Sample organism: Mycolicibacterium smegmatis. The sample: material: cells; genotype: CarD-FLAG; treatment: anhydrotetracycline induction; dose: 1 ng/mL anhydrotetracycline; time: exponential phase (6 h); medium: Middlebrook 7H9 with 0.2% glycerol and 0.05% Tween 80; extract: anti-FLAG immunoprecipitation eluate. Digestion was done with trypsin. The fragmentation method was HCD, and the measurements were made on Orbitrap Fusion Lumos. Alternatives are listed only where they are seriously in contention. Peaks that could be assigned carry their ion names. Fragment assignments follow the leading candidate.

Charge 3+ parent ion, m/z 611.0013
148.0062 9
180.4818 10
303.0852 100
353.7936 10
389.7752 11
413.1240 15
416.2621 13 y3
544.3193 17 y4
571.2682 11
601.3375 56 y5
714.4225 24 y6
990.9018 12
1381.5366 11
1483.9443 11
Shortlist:
1. ATSGVATTVTDLLGQLQR [60%]
Neutral mass: 1829.982 Da